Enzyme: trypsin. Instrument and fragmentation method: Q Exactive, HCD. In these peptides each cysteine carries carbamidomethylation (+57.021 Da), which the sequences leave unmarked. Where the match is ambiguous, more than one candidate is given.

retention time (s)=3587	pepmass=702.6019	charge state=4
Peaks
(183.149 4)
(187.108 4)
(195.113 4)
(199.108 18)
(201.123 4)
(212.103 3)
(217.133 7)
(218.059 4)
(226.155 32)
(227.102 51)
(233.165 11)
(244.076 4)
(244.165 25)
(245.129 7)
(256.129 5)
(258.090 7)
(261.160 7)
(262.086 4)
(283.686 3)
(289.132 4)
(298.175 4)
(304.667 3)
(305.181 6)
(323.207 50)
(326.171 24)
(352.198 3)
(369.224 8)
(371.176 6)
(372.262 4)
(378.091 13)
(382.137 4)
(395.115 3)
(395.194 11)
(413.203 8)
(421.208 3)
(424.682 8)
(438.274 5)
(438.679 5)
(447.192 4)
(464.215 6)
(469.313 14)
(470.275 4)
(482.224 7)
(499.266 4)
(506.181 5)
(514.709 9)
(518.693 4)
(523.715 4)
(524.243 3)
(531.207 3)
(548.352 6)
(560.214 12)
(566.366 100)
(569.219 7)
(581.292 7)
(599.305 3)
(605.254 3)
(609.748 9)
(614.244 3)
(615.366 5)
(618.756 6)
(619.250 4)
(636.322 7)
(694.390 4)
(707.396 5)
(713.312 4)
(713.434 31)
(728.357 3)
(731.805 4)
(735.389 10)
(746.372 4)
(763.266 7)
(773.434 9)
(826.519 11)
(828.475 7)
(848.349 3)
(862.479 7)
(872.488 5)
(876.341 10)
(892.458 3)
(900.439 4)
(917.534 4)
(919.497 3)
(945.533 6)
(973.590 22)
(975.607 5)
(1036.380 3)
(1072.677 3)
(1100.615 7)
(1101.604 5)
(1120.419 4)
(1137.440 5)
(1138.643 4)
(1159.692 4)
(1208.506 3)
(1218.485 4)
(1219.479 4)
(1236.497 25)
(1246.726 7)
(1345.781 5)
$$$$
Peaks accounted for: y2 +PK at 244.165; y3 +K at 372.262; y4 +P at 469.313; y5 +P at 566.366; y5^2 at 283.686; y6 +F at 713.434; y7 +I at 826.519; y8 +F at 973.590; y10 +SV at 1159.692; y11 +S at 1246.726; y12 +V at 1345.781; b2 +CG at 218.059; b3 +C at 378.091; b4 +K at 506.181; b6 +PC at 763.266; b6^2 at 382.137; b7 +I at 876.341; b7^2 at 438.679; b8 +C at 1036.380; b8^2 at 518.693; b9 +T at 1137.440; b9^2 at 569.219; b10 +V at 1236.497; b10^2 at 618.756; b12^2 +PE at 731.805; y2-H2O at 226.155; b9-NH3 at 1120.419; b9-H2O^2 at 560.214; b10-H2O at 1218.485; b10-NH3 at 1219.479; b10-H2O^2 at 609.748; a10 at 1208.506; int VS at 187.108; int PP at 195.113; int PE-CO at 199.108; int TV at 201.123; int FP-CO at 217.133; int PE at 227.102; int FI-CO at 233.165; int CT-H2O at 244.076; int FP at 245.129; int PC at 258.090; int FI at 261.160; int CT at 262.086; int CK at 289.132; int TVP at 298.175; int PPK at 323.207; int VPE at 326.171; int PCI at 371.176; int PEVS at 413.203; int SSVF at 421.208; int FPPK at 470.275; int KPCI at 499.266; int PCIC at 531.207; int PEVSSV at 599.305
Best match: CGCKPCICTVPEVSSVFIFPPKPK 0.99
PTMs: only the fixed ones | Monoisotopic mass: 2806.3679 Da | Error: +3.8 ppm | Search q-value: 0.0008 | Specificity: one end was not made by the enzyme | Residues the ladder does not order: C1-G2, P5-C6, P11-E12, S15-V16, P23-K24